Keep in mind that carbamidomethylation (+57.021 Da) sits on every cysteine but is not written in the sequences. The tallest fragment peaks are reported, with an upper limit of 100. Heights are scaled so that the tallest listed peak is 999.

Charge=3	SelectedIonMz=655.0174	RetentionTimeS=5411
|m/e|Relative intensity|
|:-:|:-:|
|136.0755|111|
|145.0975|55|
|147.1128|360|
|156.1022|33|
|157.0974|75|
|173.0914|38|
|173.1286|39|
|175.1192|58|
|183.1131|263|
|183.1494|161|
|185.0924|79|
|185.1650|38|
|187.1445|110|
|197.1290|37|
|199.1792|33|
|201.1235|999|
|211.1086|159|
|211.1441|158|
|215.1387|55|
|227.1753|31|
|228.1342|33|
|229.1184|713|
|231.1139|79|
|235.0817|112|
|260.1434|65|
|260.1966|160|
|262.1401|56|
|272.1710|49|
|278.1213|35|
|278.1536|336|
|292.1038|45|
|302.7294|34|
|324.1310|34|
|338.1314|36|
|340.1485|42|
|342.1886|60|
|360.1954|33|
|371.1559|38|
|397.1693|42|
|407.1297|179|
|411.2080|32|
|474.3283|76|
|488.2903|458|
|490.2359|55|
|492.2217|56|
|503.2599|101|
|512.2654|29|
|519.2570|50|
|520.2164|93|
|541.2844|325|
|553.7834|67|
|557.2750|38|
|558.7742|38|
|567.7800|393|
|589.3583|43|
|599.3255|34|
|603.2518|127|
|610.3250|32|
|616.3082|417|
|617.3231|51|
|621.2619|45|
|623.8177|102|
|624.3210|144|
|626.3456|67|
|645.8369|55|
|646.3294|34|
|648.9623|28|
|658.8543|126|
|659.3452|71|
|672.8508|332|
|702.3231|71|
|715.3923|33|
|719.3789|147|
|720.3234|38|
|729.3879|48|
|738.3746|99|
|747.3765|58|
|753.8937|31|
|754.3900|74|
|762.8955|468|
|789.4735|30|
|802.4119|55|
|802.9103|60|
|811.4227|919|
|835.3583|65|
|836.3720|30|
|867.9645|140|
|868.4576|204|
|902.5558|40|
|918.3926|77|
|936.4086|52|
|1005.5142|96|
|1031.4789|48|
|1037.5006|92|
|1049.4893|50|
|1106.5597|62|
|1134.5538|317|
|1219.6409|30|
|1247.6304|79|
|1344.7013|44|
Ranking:
1. EVLPSGELRVEHEPIMK 0.99
Formula: C86H143N23O27S; Calculated mass: 1962.0244 Da; Error: +3.0 ppm; Explained intensity: 50%; Bond coverage: 9 of 16; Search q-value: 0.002; Protein's organism: Caenorhabditis elegans; Neutral mass: 1962.030 Da; Residues the ladder does not order: E1-V2, G6-E7, L8-E11, H12-E13, P14-I15
Annotated peaks: {"201.1235": "a2+", "811.4227": "y14++", "229.1184": "b2+", "762.8955": "y13++", "488.2903": "y4+", "147.1128": "y1+", "278.1536": "y2+", "541.2844": "y14+++", "183.1494": "internal LP-CO", "211.1086": "b2-H2O+", "211.1441": "internal LP", "719.3789": "y12++", "867.9645": "y15++", "738.3746": "b13++", "185.0924": "internal PS", "157.0974": "internal PS-CO", "754.3900": "y6+", "626.3456": "y10++", "260.1434": "y2-H2O+", "802.9103": "y14-NH3++", "802.4119": "y14-H2O++", "371.1559": "internal PSGE", "599.3255": "y5-H2O+", "753.8937": "y13-H2O++"}

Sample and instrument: Species in the dataset: Caenorhabditis elegans and Homo sapiens. Protease for the digest: trypsin. Spectra from Q Exactive HF, fragmentation method HCD.